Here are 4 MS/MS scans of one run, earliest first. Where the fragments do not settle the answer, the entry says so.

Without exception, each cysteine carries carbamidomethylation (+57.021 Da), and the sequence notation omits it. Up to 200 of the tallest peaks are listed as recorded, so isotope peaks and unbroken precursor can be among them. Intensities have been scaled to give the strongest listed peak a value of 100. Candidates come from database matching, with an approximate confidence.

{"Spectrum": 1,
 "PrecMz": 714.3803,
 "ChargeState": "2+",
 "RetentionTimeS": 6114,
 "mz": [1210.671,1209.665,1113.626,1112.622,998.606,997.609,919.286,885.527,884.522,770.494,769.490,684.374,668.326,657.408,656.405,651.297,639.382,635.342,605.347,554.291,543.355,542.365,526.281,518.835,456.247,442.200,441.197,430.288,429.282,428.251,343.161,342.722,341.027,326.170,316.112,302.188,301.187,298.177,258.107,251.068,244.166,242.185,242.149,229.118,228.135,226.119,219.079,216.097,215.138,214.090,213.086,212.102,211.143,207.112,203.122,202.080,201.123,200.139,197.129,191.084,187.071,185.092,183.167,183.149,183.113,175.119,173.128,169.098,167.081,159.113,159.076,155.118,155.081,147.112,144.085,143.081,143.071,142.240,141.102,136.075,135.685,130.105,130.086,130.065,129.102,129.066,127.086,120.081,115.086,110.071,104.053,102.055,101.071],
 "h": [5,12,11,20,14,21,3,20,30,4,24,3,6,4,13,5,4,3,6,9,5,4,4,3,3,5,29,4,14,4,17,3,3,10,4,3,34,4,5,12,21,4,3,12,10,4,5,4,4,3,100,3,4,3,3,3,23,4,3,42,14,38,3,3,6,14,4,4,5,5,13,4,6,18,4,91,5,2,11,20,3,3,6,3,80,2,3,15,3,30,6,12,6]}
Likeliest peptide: SMPDIDLNLKGPK (0.50) or SMPDLDLNLKGPK (0.50)
Ion assignments, assuming the first:
147.11  y1
244.17  y2
301.19  y3
429.28  y4
542.37  y5
656.41  y6
769.49  y7
884.52  y8
997.61  y9
1112.62  y10
1209.67  y11
605.35  y11^2
219.08  b2
129.10  y1-H2O
130.09  y1-NH3
639.38  y6-NH3
191.08  a2
326.17  int. PDI
343.16  int. DLN
441.20  int. PDID
456.25  int. IDLN
668.33  int. PDIDLN
104.05  immonium M
130.11  y1-H2O M+1
302.19  y3 M+1
430.29  y4 M+1
442.20  int. PDID M+1
657.41  y6 M+1
770.49  y7 M+1
885.53  y8 M+1
998.61  y9 M+1
1113.63  y10 M+1
1210.67  y11 M+1

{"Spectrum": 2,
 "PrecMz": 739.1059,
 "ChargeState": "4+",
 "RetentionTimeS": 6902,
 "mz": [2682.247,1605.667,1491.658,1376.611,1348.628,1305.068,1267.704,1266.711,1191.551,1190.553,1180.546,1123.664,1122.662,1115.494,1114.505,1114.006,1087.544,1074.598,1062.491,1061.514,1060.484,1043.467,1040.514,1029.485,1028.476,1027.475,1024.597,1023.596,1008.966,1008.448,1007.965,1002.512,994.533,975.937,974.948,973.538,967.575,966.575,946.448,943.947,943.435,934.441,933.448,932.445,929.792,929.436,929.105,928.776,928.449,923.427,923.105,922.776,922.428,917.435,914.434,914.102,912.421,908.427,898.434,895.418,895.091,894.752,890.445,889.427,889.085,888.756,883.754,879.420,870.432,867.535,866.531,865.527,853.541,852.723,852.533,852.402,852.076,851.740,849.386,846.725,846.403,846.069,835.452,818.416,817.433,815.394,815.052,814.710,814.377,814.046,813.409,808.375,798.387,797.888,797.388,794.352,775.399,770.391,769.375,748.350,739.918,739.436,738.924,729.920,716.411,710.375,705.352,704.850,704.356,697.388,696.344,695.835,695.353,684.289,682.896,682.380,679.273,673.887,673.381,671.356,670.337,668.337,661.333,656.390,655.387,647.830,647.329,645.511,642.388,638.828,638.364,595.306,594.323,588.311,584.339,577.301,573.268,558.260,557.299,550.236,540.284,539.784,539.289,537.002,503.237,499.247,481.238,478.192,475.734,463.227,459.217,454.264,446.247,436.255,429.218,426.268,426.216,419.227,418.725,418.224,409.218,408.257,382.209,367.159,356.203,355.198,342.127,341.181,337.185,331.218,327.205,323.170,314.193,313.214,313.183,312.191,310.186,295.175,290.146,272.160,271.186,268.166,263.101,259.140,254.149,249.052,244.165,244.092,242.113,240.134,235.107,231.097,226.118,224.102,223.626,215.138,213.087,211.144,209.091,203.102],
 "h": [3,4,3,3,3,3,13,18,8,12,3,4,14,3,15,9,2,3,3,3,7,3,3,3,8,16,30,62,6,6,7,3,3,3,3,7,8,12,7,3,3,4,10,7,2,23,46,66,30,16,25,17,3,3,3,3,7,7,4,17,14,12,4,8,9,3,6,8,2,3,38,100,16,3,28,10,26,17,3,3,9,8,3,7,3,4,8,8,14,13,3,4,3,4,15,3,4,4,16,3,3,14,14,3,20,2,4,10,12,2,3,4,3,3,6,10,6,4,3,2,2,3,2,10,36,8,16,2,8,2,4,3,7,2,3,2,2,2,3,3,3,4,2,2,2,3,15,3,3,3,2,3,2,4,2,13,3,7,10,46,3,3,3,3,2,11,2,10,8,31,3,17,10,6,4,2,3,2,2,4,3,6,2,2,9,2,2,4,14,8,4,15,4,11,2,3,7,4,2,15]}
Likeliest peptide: AVTELGRPDEEYWNSQKDFLEDRR (0.99)
Ion assignments:
331.22  y2
446.25  y3
223.63  y3^2
418.22  y6^2
475.73  y7^2
539.78  y8^2
647.33  y10^2
704.36  y11^2
797.39  y12^2
943.44  y14^2
1007.97  y15^2
1114.01  y17^2
814.05  y19^3
851.74  y20^3
2682.25  y21
894.75  y21^3
928.45  y22^3
272.16  b3
314.19  y2-NH3
429.22  y3-NH3
558.26  y4-NH3
817.43  y6-H2O
818.42  y6-NH3
409.22  y6-H2O^2
932.45  y7-H2O
933.45  y7-NH3
595.31  y9-NH3^2
695.35  y11-H2O^2
695.84  y11-NH3^2
254.15  b3-H2O
710.38  b7-NH3
355.20  b7-H2O^2
1180.55  b11-NH3
244.17  a3
342.13  int. PDE
459.22  int. SQKD
418.73  y6^2 M+1
419.23  y6^2 M+2
540.28  y8^2 M+1
647.83  y10^2 M+1
696.34  y11-NH3^2 M+1
797.89  y12^2 M+1
798.39  y12^2 M+2
814.38  y19^3 M+1
814.71  y19^3 M+2
815.05  y19^3 M+3
852.08  y20^3 M+1
895.09  y21^3 M+1
895.42  y21^3 M+2
928.78  y22^3 M+1
929.11  y22^3 M+2
929.44  y22^3 M+3
1114.51  y17^2 M+1

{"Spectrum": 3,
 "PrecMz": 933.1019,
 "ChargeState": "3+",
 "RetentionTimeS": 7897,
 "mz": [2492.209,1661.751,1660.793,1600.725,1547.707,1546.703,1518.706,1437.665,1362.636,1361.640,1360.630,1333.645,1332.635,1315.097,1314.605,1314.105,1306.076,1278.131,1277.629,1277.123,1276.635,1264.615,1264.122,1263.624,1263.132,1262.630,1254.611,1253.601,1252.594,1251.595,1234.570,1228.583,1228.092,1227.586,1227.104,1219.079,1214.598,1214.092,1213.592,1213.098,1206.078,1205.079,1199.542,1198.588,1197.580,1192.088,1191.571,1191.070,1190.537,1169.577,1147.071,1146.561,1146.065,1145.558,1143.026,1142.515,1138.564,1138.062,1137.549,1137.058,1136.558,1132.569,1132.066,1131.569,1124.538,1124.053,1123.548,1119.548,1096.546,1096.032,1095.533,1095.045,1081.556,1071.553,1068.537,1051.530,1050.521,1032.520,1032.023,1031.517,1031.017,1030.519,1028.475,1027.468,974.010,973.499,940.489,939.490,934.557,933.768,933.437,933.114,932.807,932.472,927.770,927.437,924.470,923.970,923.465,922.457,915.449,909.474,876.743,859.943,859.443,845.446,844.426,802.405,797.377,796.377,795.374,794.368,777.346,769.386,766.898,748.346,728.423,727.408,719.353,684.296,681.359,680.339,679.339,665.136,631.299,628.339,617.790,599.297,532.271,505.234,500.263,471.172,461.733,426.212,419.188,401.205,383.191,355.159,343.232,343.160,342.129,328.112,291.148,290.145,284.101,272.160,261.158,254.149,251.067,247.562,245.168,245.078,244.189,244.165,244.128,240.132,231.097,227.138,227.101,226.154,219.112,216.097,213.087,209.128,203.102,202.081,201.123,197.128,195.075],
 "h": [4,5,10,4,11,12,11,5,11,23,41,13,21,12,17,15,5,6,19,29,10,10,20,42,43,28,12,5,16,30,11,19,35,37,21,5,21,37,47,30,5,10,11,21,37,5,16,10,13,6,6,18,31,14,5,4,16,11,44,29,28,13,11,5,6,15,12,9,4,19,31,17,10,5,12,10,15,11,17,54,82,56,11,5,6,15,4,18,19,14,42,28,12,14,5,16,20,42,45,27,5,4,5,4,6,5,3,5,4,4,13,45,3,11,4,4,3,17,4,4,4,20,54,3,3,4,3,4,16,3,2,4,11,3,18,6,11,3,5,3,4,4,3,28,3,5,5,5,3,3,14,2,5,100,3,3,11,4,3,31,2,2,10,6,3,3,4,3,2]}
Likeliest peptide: AVTELGRPDEEYWNSQKDFLEDR (0.99)
Ion assignments:
290.15  y2
419.19  y3
532.27  y4
679.34  y5
794.37  y6
922.46  y7
461.73  y7^2
1050.52  y8
1137.55  y9
1251.60  y10
1437.67  y11
719.35  y11^2
1600.73  y12
1142.52  y18^2
1314.11  y21^2
272.16  b3
401.21  b4
727.41  b7
939.49  b9
1068.54  b10
1197.58  b11
599.30  b11^2
1360.63  b12
1546.70  b13
1254.61  b21^2
777.35  y6-NH3
1119.55  y9-H2O
1234.57  y10-NH3
617.79  y10-NH3^2
1190.54  y19-NH3^2
254.15  b3-H2O
383.19  b4-H2O
1124.54  b19-H2O^2
244.17  a3
1169.58  a11
1332.64  a12
927.44  parent-NH3^3
201.12  int. VT
202.08  int. NS
203.10  int. TE-CO
213.09  int. PD
216.10  int. SQ
231.10  int. TE
244.13  int. KD
245.08  int. DE
261.16  int. FL
342.13  int. PDE
426.21  int. GRPD
471.17  int. PDEE
245.17  a3 M+1
291.15  y2 M+1
680.34  y5 M+1
795.37  y6 M+1
796.38  y6 M+2
927.77  parent-NH3^3 M+1
940.49  b9 M+1
1051.53  y8 M+1
1143.03  y18^2 M+1
1198.59  b11 M+1
1252.59  y10 M+1
1253.60  y10 M+2
1314.61  y21^2 M+1
1315.10  y21^2 M+2
1333.65  a12 M+1
1361.64  b12 M+1
1362.64  b12 M+2
1547.71  b13 M+1

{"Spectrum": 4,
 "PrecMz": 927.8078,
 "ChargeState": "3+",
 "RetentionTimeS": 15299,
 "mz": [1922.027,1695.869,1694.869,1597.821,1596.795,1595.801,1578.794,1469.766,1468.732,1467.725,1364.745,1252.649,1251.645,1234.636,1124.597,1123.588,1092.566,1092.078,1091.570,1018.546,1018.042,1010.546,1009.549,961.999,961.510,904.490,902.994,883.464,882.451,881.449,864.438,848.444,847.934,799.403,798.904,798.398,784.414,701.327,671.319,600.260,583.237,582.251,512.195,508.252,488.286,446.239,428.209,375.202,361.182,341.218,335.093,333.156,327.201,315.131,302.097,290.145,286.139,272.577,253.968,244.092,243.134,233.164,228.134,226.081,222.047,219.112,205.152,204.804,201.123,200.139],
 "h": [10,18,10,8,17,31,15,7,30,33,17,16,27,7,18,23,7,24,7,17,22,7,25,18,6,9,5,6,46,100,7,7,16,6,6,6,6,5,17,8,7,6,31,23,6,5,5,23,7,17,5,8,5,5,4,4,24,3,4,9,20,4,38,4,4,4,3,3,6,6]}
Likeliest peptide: DLENAFLNLVQCIQNKPLYFADR (0.90)
Ion assignments:
290.15  y2
361.18  y3
508.25  y4
671.32  y5
881.45  y7
1009.55  y8
1123.59  y9
1251.65  y10
1364.75  y11
864.44  y7-NH3
1234.64  y10-NH3
201.12  a2
315.13  int. ENA
327.20  int. NLV
333.16  int. NAF
341.22  int. LNL
375.20  int. FLN
446.24  int. NAFL
488.29  int. FLNL
882.45  y7 M+1
1010.55  y8 M+1
1124.60  y9 M+1
1252.65  y10 M+1

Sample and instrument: Organism(s): Homo sapiens. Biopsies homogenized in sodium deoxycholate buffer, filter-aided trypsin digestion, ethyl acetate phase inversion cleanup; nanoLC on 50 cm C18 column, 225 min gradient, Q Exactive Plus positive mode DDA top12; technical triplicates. Sample conditions: material: colon mucosa biopsy; clinical group: rheumatoid arthritis, gastrointestinal healthy; method: label-free LC-MS/MS, Q Exactive Plus, positive DDA. The fragments were produced by HCD.